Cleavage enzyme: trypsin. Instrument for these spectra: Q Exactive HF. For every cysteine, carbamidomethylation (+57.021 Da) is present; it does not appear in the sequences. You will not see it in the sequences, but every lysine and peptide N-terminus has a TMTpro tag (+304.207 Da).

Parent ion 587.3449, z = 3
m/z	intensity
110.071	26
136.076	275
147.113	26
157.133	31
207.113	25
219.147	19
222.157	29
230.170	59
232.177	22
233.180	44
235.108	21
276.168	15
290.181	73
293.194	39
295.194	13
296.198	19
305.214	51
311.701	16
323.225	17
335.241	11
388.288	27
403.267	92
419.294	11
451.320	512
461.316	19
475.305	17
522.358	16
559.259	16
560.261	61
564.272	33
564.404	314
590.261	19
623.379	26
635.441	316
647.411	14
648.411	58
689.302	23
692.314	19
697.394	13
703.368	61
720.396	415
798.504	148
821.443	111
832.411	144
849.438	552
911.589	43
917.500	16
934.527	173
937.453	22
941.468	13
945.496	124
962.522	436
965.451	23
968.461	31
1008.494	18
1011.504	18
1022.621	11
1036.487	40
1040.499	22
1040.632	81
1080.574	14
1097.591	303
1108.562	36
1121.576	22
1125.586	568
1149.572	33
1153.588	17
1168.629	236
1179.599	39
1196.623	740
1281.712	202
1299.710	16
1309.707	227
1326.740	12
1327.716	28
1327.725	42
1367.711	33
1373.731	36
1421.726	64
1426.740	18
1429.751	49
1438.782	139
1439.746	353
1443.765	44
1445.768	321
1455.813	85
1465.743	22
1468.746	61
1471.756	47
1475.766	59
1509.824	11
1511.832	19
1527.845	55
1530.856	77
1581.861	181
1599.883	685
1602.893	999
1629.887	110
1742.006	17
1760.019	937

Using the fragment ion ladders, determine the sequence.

Charge 3+ and m/z 587.3449 put the neutral mass of the precursor at 1759.013 Da.

y series | from C-terminus | start H2O + H+ (19.018):
y1 451.320: +432.302 = K(+304.21)
y2 564.404: +113.084 = L/I
y3 635.441: +71.037 = A
y4 798.504: +163.063 = Y
y5 911.589: +113.085 = L/I
y6 1040.632: +129.043 = E
y ion 1299.710: +259.078 = a stretch of undetermined residues
From the last y ion to the whole peptide (MH+): 460.31 = R with the terminal +304.21

b series (read from the N-terminus; start 1.007, a proton):
b1 461.316: +460.309 = R with the terminal +304.21
b ion 720.396: +259.080 = maybe C(+57.02) + V, or M + Q; order not shown
b ion 849.438: +129.042 = E
b ion 962.522: +113.084 = L/I
b ion 1125.586: +163.064 = Y
b ion 1196.623: +71.037 = A
b ion 1309.707: +113.084 = L/I
Whole peptide (MH+, less water) minus the last b ion: 432.30 = K(+304.21)

Putting the steps together: R<259.080>ELYALK. This is not a full sequence. Leu and Ile weigh the same, so both are written L.

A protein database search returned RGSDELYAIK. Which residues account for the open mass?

The gap of 259.080 is GSD, calculated 259.080.
Peptide mass: 1759.013 Da (calculated).

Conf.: very high
Fragment matches:
451.320,y_1
564.404,y_2
635.441,y_3
798.504,y_4
911.589,y_5
1040.632,y_6
1299.710,y_9
461.316,b_1
720.396,b_4
849.438,b_5
962.522,b_6
1125.586,b_7
1196.623,b_8
1309.707,b_9
1022.621,y_6-H2O
703.368,b_4-NH3
832.411,b_5-NH3
945.496,b_6-NH3
1108.562,b_7-NH3
1179.599,b_8-NH3
821.443,a_5
934.527,a_6
1097.591,a_7
1168.629,a_8
1281.712,a_9
1760.019,prec
207.113,internal YA-CO
235.108,internal YA
136.076,immonium Y
305.214,cleaved tag